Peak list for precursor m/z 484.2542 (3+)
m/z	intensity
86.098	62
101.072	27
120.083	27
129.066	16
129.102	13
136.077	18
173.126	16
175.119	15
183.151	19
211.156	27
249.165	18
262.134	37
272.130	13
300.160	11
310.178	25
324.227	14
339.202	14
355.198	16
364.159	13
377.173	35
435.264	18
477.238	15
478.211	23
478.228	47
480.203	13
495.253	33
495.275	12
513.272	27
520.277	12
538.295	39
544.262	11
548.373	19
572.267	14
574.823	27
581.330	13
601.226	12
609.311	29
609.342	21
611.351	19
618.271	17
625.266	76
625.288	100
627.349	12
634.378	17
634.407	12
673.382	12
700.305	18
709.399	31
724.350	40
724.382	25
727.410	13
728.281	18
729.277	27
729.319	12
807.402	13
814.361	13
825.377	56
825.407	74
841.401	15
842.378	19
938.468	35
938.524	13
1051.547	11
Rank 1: GASSPLITVFTDDK [confident, 99%]
Modified residues: none
Mass error: +3.9 ppm
Explained intensity: 40%
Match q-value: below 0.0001
Stretches of unproven order: G1-A2, D12-K14
Peaks accounted for: {"L/I immonium": 86.10, "a2": 101.07, "F immonium": 120.08, "b2": 129.07, "y1-H2O": 129.10, "y3": 377.17, "y4": 478.21, "b6-H2O": 495.25, "b6": 513.27, "y10++": 574.82, "y5": 625.29, "b8-H2O": 709.40, "y6": 724.35, "b8": 727.41, "y7-H2O": 807.40, "y7": 825.41, "y8": 938.47, "y9": 1051.55}

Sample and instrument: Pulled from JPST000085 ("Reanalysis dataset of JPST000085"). Source species: Homo sapiens. The sample: strain: 585A1 induced pluripotent stem cell line; material: cells. Cleaved with trypsin. Mass spectrometer: TripleTOF 5600.